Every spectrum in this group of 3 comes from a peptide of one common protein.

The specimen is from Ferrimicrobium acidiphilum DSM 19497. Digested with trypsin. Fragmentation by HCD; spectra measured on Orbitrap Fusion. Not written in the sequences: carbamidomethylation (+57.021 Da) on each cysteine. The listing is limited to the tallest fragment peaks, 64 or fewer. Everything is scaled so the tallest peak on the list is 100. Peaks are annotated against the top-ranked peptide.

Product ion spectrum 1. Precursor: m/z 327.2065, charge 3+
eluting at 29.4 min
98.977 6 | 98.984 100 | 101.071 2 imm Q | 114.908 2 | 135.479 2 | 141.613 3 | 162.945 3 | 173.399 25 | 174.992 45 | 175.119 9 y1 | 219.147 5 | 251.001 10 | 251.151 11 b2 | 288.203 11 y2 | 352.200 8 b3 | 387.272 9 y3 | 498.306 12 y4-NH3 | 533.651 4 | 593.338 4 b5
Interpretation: LHTLQVIR, confident, 99%

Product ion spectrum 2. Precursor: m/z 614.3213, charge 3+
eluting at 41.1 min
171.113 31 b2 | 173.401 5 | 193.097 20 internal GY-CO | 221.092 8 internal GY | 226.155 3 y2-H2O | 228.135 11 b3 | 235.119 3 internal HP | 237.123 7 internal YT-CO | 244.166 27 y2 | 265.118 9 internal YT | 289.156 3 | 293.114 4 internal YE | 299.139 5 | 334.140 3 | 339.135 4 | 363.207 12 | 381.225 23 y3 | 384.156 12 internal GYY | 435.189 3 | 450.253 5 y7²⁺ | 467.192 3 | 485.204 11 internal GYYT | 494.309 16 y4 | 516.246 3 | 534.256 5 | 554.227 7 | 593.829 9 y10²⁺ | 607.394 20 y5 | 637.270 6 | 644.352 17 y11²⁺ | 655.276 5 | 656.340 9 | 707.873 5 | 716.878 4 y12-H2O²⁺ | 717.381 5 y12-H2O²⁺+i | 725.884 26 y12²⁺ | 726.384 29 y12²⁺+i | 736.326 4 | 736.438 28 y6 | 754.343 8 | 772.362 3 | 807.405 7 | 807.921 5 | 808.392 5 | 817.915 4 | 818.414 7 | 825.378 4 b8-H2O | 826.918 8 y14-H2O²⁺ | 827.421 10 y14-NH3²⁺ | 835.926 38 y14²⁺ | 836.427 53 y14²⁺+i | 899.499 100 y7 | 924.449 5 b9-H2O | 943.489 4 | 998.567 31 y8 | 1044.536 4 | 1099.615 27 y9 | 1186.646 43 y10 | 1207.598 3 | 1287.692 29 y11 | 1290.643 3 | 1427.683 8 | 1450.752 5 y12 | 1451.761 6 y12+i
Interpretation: GIGYYTSTVYEIIHPK, confident, 99%

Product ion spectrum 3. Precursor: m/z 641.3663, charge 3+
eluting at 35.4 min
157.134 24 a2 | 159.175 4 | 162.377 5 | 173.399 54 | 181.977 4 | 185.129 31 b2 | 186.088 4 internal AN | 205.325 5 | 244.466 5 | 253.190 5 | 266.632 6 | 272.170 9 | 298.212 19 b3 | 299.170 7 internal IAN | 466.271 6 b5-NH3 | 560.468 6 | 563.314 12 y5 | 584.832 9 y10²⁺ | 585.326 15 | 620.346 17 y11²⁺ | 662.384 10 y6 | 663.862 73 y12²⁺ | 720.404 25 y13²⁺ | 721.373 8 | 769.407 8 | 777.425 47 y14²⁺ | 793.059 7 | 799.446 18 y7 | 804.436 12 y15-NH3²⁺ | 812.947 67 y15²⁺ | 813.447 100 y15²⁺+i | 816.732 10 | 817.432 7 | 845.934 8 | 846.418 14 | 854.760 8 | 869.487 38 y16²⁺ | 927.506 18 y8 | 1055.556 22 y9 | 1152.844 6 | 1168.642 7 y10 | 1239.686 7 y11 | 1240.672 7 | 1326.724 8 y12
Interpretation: ALIANLSAIQQHVTTSVR, confident, 99%

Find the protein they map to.
Histidine--tRNA ligase (hisS, A0A0D8FTV4).

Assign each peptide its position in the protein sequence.
LHTLQVIR (22-29), ALIANLSAIQQHVTTSVR (252-269), GIGYYTSTVYEIIHPK (282-297).

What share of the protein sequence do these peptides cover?
Coverage = 42/424 residues = 10%.